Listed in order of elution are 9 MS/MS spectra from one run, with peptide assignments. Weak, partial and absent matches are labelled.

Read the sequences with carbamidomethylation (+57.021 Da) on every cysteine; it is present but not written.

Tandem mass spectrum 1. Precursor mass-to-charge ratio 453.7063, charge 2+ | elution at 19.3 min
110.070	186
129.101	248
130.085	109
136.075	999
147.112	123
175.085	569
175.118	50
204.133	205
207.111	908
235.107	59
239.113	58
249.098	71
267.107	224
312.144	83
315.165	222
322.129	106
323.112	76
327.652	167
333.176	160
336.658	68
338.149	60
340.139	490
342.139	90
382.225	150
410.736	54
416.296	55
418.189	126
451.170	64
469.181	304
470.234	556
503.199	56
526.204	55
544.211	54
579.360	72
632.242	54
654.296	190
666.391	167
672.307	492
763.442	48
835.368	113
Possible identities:
#1 AYW[Oxidation]HEGK (90%)
Fragment ions: 110.070 is immonium H | 129.101 is y1-H2O | 130.085 is y1-NH3 | 136.075 is immonium Y | 147.112 is y1 | 204.133 is y2 | 207.111 is a2 | 235.107 is b2 | 239.113 is int. HE-CO | 249.098 is int. HE-H2O | 267.107 is int. HE | 312.144 is int. W[Oxidation]H-CO | 315.165 is y3-H2O | 327.652 is y5-H2O++ | 333.176 is y3 | 336.658 is y5++ | 340.139 is int. W[Oxidation]H | 418.189 is y6++ | 451.170 is int. W[Oxidation]HE-H2O | 469.181 is int. W[Oxidation]HE | 470.234 is y4 | 503.199 is int. YW[Oxidation]H | 526.204 is int. W[Oxidation]HEG | 632.242 is int. YW[Oxidation]HE | 654.296 is y5-H2O | 672.307 is y5 | 835.368 is y6

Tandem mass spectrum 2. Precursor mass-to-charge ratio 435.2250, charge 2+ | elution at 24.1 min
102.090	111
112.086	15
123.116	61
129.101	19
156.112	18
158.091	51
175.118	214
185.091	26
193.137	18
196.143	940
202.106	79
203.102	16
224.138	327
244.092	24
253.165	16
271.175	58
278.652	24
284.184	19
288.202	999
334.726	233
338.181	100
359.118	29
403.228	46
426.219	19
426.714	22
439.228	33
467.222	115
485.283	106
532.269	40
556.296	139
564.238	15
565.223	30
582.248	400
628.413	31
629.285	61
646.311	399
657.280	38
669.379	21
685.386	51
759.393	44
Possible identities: no reliable match

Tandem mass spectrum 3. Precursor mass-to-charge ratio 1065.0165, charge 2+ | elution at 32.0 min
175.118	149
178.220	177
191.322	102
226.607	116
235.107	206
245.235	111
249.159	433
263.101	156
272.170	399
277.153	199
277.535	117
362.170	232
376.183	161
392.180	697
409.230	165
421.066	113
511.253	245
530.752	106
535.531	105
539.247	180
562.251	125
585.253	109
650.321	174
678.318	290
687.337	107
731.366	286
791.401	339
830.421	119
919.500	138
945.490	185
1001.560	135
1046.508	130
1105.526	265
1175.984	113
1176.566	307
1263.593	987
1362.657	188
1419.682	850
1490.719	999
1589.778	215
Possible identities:
#1 YLDFVAGVSACTLGHQHPR via the M+1 peak (99%)
Fragment ions: 175.118 is y1 | 235.107 is int. DF-CO | 249.159 is a2 | 263.101 is int. DF | 272.170 is y2 | 277.153 is b2 | 362.170 is int. DFV | 376.183 is int. LDF | 392.180 is b3 | 409.230 is y3 | 511.253 is a4 | 539.247 is b4 | 731.366 is y6 | 945.490 is y8 | 1105.526 is y9 | 1176.566 is y10 | 1263.593 is y11 | 1362.657 is y12 | 1419.682 is y13 | 1490.719 is y14 | 1589.778 is y15

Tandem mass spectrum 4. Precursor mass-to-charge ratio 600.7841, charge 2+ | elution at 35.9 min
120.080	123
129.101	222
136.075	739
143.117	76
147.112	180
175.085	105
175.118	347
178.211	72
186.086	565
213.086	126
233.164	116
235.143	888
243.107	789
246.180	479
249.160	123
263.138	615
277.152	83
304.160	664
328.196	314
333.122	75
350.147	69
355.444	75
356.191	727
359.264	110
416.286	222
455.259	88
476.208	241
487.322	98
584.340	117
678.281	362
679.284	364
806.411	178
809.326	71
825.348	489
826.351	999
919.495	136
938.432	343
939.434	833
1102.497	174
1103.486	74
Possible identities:
#1 VYIFW[Oxidation]GDER (90%)
Fragment ions: 120.080 is immonium F | 136.075 is immonium Y | 175.118 is y1 | 235.143 is a2 | 263.138 is b2 | 304.160 is y2 | 476.208 is y4 | 678.281 is y5 | 825.348 is y6 | 938.432 is y7

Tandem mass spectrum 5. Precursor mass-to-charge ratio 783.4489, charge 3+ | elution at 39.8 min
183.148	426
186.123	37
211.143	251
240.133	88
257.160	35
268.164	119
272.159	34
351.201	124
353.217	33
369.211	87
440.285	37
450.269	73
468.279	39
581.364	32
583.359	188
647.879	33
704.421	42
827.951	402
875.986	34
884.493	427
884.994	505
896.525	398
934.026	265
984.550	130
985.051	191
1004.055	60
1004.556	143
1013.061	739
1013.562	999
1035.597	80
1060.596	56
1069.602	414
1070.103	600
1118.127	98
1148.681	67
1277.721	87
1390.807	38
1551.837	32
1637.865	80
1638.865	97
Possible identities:
#1 IPLGTVISCIELRPGQGAVIAR[Dimethyl] (90%)
Fragment ions: 183.148 is a2 | 186.123 is y1-NH3 | 211.143 is b2 | 257.160 is y2-NH3 | 268.164 is int. PLG | 272.159 is int. LGT | 369.211 is int. PLGT | 468.279 is int. PLGTV | 581.364 is b6 | 583.359 is y11++ | 647.879 is y12++ | 704.421 is y13++ | 827.951 is y15++ | 875.986 is y16-NH3++ | 884.493 is y16++ | 884.994 is y16++ isotope | 896.525 is y9 | 934.026 is y17++ | 984.550 is y18++ | 985.051 is y18++ isotope | 1004.055 is y19-H2O++ | 1004.556 is y19-NH3++ | 1013.061 is y19++ | 1013.562 is y19++ isotope | 1035.597 is y10-NH3 | 1060.596 is y20-H2O++ | 1069.602 is y20++ | 1070.103 is y20++ isotope | 1118.127 is y21++ | 1148.681 is y11-NH3 | 1277.721 is y12-NH3 | 1390.807 is y13-NH3 | 1637.865 is y15-NH3 | 1638.865 is y15-NH3 isotope

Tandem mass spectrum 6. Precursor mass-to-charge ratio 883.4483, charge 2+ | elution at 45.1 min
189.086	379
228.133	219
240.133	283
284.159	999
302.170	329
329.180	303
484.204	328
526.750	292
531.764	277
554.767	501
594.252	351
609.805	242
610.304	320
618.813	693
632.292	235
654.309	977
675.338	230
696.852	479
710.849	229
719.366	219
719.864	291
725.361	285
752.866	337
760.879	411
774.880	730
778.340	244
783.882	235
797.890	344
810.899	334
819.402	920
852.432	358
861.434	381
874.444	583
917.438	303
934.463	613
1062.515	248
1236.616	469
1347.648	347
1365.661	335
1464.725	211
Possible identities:
#1 TSLVEGVENILNLQAK plus a calcium ion in place of two protons (+37.947 Da), site not determined (40%)
Fragment ions: 189.086 is b2 | 284.159 is b3-H2O | 302.170 is b3 | 329.180 is y3-NH3 | 531.764 is y9-H2O++ | 609.805 is y11-H2O++ | 610.304 is y11-NH3++ | 618.813 is y11++ | 874.444 is p-H2O++ | 1062.515 is y9-H2O | 1236.616 is y11 | 1347.648 is y12-H2O | 1365.661 is y12 | 1464.725 is y13

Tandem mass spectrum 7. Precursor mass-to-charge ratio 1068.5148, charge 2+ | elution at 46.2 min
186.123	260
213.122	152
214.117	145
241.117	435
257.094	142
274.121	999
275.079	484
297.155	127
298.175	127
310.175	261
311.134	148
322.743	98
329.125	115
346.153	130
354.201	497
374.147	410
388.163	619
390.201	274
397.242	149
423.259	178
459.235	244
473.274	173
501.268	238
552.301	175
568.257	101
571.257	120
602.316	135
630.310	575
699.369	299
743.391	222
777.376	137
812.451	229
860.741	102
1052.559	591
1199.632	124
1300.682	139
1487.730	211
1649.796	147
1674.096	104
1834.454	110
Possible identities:
#1 LCNVYGETFPE[Methyl]LFEIYK (90%)
Fragment ions: 274.121 is b2 | 310.175 is y2 | 354.201 is int. PE[Methyl]L | 374.147 is int. CNV | 388.163 is b3 | 390.201 is int. LFE | 423.259 is y3 | 501.268 is int. FPE[Methyl]L | 552.301 is y4 | 630.310 is int. PE[Methyl]LFE | 699.369 is y5 | 743.391 is int. PE[Methyl]LFEI | 812.451 is y6 | 1052.559 is y8 | 1199.632 is y9 | 1300.682 is y10 | 1649.796 is y13

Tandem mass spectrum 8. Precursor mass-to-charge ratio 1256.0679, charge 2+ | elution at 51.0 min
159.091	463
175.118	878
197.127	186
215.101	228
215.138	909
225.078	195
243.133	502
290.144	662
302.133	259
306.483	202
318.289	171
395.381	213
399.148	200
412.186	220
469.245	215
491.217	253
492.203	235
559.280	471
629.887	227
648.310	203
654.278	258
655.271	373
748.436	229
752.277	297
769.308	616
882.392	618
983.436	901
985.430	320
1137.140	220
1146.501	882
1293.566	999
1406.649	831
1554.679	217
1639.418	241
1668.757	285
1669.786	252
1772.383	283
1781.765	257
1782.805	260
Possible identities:
#1 EIVDSWNNFLFYTLNYSN[Deamidated]DR (95%)
Fragment ions: 159.091 is immonium W | 175.118 is y1 | 215.101 is int. VD | 215.138 is a2 | 243.133 is b2 | 290.144 is y2 | 302.133 is int. VDS | 412.186 is int. FYT | 492.203 is y4 | 655.271 is y5 | 752.277 is y6-NH3 | 769.308 is y6 | 882.392 is y7 | 983.436 is y8 | 1146.501 is y9 | 1293.566 is y10 | 1406.649 is y11

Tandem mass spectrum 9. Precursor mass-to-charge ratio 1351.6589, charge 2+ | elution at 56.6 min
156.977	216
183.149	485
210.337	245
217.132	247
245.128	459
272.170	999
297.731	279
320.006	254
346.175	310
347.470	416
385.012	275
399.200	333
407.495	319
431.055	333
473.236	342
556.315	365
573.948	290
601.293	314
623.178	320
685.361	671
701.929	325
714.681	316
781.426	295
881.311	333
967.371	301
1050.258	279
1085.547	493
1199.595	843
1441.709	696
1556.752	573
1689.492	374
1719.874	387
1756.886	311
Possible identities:
#1 [Delta:H(2)C(2)]-FATPIFDGASLDEINALTDEANVPR (35%)
Fragment ions: 217.132 is a2 | 245.128 is b2 | 272.170 is y2 | 346.175 is b3 | 473.236 is int. PIFD | 556.315 is b5 | 601.293 is int. PIFDGA | 685.361 is y6 | 1085.547 is y10 | 1199.595 is y11 | 1441.709 is y13 | 1556.752 is y14 | 1756.886 is y16

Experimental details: Biological source: Flavobacterium johnsoniae UW101. Sample conditions: strain: UW101; material: soluble fraction; extract: SDS-PAGE gel bands, trypsin digest. The proteins underwent trypsin digestion. Measurements were performed with Orbitrap Fusion Lumos as the instrument.